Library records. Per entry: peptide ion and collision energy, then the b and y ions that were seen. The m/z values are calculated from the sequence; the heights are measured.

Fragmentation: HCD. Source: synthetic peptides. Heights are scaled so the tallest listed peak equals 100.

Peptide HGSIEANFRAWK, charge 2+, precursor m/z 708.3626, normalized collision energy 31
-----
147.1128	5 <y1>
195.0876	100 <b2>
282.1197	34 <b3>
333.1921	5 <y2>
395.2037	15 <b4>
404.2292	5 <y3>
506.7516	4 <b9^2>
524.2463	16 <b5>
542.2701	5 <b10^2>
560.3303	4 <y4>
595.2834	6 <b6>
611.3224	4 <y10^2>
635.3098	25 <b11^2>
639.8331	20 <y11^2>
707.3987	6 <y5>
821.4417	9 <y6>
856.3948	2 <b8>
892.4788	26 <y7>
1012.4959	3 <b9>
1021.5214	32 <y8>
1083.5330	2 <b10>
1134.6055	18 <y9>
1221.6375	40 <y10>
1278.6589	51 <y11>
-----

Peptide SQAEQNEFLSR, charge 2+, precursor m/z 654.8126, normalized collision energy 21
-----
175.1190	8 <y1>
216.0979	100 <b2>
262.1510	31 <y2>
287.1350	37 <b3>
375.2350	17 <y3>
416.1776	21 <b4>
447.2274	2 <y7^2>
511.7487	2 <y8^2>
522.3035	23 <y4>
544.2361	10 <b5>
547.2673	18 <y9^2>
611.2966	6 <y10^2>
651.3461	14 <y5>
658.2791	5 <b6>
765.3890	29 <y6>
787.3217	7 <b7>
893.4476	36 <y7>
934.3901	5 <b8>
1022.4902	38 <y8>
1047.4741	7 <b9>
1093.5272	94 <y9>
1134.5062	2 <b10>
-----

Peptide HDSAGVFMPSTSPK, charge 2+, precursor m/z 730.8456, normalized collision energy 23
-----
147.1128	5 <y1>
244.1656	25 <y2>
253.0931	96 <b2>
331.1976	10 <y3>
340.1252	16 <b3>
411.1623	21 <b4>
468.1837	12 <b5>
519.2773	4 <y5>
567.2521	44 <b6>
616.3301	44 <y6>
714.3206	20 <b7>
747.3705	23 <y7>
845.3610	39 <b8>
894.4390	56 <y8>
993.5074	12 <y9>
1050.5288	40 <y10>
1121.5659	26 <y11>
1130.4935	4 <b11>
1208.5980	100 <y12>
1217.5255	19 <b12>
1323.6249	45 <y13>
-----

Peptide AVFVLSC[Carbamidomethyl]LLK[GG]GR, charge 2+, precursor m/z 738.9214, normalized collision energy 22
-----
171.1128	5 <b2>
175.1190	6 <y1>
232.1404	65 <y2>
318.1812	35 <b3>
417.2496	49 <b4>
474.2783	48 <y3>
530.3337	35 <b5>
530.8002	6 <y8^2>
580.3344	19 <y9^2>
587.3624	27 <y4>
617.3657	12 <b6>
653.8687	63 <y10^2>
700.4464	16 <y5>
703.4028	2 <y11^2>
777.3964	6 <b7>
860.4771	31 <y6>
890.4804	18 <b8>
947.5091	100 <y7>
1003.5645	26 <b9>
1060.5931	58 <y8>
1159.6616	14 <y9>
1245.7024	40 <b10>
1302.7239	3 <b11>
1306.7300	7 <y10>
-----

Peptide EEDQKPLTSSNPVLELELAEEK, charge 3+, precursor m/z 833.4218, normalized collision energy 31
-----
147.1128	8 <y1>
259.0925	13 <b2>
276.1554	16 <y2>
374.1194	3 <b3>
405.1980	16 <y3>
476.2351	33 <y4>
502.1780	8 <b4>
537.2899	2 <y9^2>
558.2644	2 <b10^2>
589.3192	29 <y5>
615.2858	10 <b11^2>
630.2729	6 <b5>
635.3505	27 <y11^2>
663.8123	9 <b12^2>
692.3719	1 <y12^2>
713.3464	3 <b13^2>
718.3618	35 <y6>
769.8885	1 <b14^2>
779.4039	3 <y14^2>
831.4458	43 <y7>
834.4098	5 <b15^2>
840.4098	7 <b7>
941.4575	6 <b8>
955.4731	2 <b17^2>
960.4884	57 <y8>
999.0437	1 <y18^2>
1028.4895	4 <b9>
1073.5725	100 <y9>
1115.5215	6 <b10>
1120.5864	1 <y20^2>
1172.6409	15 <y10>
1229.5645	32 <b11>
1269.6936	37 <y11>
1383.7366	2 <y12>
1425.6857	2 <b13>
-----

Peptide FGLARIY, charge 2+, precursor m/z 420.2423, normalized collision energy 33
-----
182.0812	4 <y1>
205.0972	12 <b2>
273.1634	2 <b5^2>
295.1652	2 <y2>
451.2664	6 <y3>
522.3035	42 <y4>
545.3195	4 <b5>
635.3875	35 <y5>
692.4090	100 <y6>
-----

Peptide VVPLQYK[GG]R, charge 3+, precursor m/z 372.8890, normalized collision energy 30
-----
175.1190	19 <y1>
199.1441	24 <b2>
417.2568	10 <y2>
459.7614	25 <y6^2>
580.3202	48 <y3>
708.3787	100 <y4>
821.4628	64 <y5>
918.5156	1 <y6>
-----

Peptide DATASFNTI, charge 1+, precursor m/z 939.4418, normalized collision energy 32
-----
132.1019	3 <y1>
187.0713	41 <b2>
233.1496	30 <y2>
288.1190	100 <b3>
347.1925	11 <y3>
359.1561	34 <b4>
446.1881	50 <b5>
494.2609	6 <y4>
593.2566	7 <b6>
707.2995	6 <b7>
808.3472	7 <b8>
-----

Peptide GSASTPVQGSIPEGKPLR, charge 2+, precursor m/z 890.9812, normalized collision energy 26
-----
175.1190	7 <y1>
303.1299	4 <b4>
385.2558	33 <y3>
404.1776	11 <b5>
570.3722	15 <y5>
591.3355	7 <y11^2>
689.3961	100 <y13^2>
728.3574	7 <b8>
739.9199	19 <y14^2>
783.4359	11 <y15^2>
796.4676	100 <y7>
818.9545	7 <y16^2>
909.5516	11 <y8>
985.4949	7 <b11>
996.5837	11 <y9>
1053.6051	56 <y10>
1181.6637	37 <y11>
1280.7321	7 <y12>
1377.7849	89 <y13>
1396.7067	4 <b15>
1478.8325	7 <y14>
-----

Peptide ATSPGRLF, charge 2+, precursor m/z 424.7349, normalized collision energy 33
-----
173.0921	16 <b2>
295.1765	68 <y5^2>
338.6925	6 <y6^2>
435.2714	16 <y3>
492.2929	72 <y4>
589.3456	100 <y5>
676.3777	60 <y6>
777.4254	4 <y7>
-----

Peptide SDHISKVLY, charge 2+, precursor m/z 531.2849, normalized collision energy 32
-----
182.0812	62 <y1>
203.0663	4 <b2>
295.1652	50 <y2>
334.6718	5 <b6^2>
340.1252	100 <b3>
384.2060	18 <b7^2>
430.2554	68 <y7^2>
440.7480	48 <b8^2>
453.2092	47 <b4>
487.7689	10 <y8^2>
540.2413	23 <b5>
609.3607	29 <y5>
668.3362	38 <b6>
722.4447	16 <y6>
767.4046	53 <b7>
859.5036	4 <y7>
880.4887	17 <b8>
-----